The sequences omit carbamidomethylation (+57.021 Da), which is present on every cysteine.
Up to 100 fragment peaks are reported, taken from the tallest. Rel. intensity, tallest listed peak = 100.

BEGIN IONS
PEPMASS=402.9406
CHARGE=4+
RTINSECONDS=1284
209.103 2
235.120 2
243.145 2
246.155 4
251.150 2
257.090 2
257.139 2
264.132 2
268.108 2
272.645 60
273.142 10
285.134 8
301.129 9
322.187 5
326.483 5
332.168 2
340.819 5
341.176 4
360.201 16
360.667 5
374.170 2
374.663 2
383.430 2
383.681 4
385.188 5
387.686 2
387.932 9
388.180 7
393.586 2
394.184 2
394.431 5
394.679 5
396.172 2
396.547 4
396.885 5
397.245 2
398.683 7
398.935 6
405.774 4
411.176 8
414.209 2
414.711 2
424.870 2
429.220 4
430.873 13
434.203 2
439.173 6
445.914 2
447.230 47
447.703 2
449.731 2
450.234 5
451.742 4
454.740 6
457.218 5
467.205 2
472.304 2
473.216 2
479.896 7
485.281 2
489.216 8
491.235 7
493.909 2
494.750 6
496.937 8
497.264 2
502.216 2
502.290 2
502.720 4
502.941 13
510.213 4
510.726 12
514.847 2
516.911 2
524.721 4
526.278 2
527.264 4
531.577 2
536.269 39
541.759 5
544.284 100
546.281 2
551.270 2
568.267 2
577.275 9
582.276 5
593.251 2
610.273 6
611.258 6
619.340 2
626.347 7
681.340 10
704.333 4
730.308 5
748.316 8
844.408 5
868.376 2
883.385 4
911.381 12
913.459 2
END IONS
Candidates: {"(carb)-QFHATHYHPSNAR": "almost certain"}
Mods: carbamylation on the N-terminus | Chemical formula: C70H97N25O20 | Theoretical neutral mass: 1607.7342 Da | Bond coverage: 11 of 12 | Protein match: Presequence protease, mitochondrial (PITRM1, Q5JRX3) | Position in protein: 252-264 | Neutral mass: 1607.733 Da | Residues the ladder does not order: A12-R13
What each peak is: 544.284 is y5, 272.645 is y5++, 447.230 is y4, 360.201 is y3, 430.873 is y11+++, 911.381 is b7-NH3, 681.340 is y6, 577.275 is y10++, 301.129 is b2-H2O, 748.316 is b6-NH3, 285.134 is int. FH, 479.896 is y12+++, 398.683 is parent-NH3++++, 388.180 is b9+++, 491.235 is y8++, 439.173 is b3-NH3, 398.935 is parent-NH3++++ isotope, 611.258 is b5-NH3, 610.273 is b5-H2O, 844.408 is y7, 457.218 is int. FHAT, 541.759 is y9++, 385.188 is y10+++, 246.155 is y2, 429.220 is y4-H2O, 510.213 is b4-NH3, 341.176 is y6++, 524.721 is b8-NH3++, 264.132 is y5-NH3++, 568.267 is y10-H2O++, 374.663 is b6-NH3++, 332.168 is y6-H2O++, 235.120 is int. HP, 473.216 is int. ATHY, 374.170 is b6-H2O++, 209.103 is int. HA, 257.139 is int. FH-CO, 526.278 is y5-H2O

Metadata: Sample species: Homo sapiens. Recorded for this sample: strain: BT-474; material: cultured breast cancer cells; extract: full proteome, hydrophilic strong anion exchange fractionation; fraction: 2. The proteins had been digested by trypsin. Peptide fragmentation: HCD.